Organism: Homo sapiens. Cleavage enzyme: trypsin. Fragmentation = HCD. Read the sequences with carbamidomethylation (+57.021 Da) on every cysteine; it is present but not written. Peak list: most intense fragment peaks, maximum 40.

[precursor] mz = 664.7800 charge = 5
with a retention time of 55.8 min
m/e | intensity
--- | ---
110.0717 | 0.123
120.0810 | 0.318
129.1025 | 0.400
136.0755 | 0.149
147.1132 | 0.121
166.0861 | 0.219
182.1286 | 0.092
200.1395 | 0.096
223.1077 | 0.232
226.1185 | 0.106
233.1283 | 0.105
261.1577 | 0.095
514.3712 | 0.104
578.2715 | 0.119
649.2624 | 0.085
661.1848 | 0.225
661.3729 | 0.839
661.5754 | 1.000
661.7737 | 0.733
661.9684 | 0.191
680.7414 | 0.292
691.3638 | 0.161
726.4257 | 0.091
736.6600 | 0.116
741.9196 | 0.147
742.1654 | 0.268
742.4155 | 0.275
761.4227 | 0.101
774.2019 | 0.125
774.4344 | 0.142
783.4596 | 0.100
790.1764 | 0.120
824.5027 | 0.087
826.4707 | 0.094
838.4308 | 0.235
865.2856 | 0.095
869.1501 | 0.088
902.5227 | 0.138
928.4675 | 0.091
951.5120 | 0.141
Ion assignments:
- 110.0717: immonium H
- 120.0810: immonium F
- 129.1025: y1-H2O
- 136.0755: immonium Y
- 147.1132: y1
- 200.1395: a2
- 261.1577: y2
- 661.1848: precursor-H2O⁵⁺
- 661.3729: precursor-NH3⁵⁺
- 661.5754: precursor-NH3⁵⁺ M+1
- 661.7737: precursor-NH3⁵⁺ M+2
- 661.9684: precursor-NH3⁵⁺ M+3
- 680.7414: y18³⁺
- 726.4257: y19³⁺
- 826.4707: y8-H2O
- 869.1501: y23³⁺
Interpretation: QVKPYVEEGLHPQIIIRAFRTATQLAVNK (prob. 0.60)
Measured neutral mass: 3318.864 Da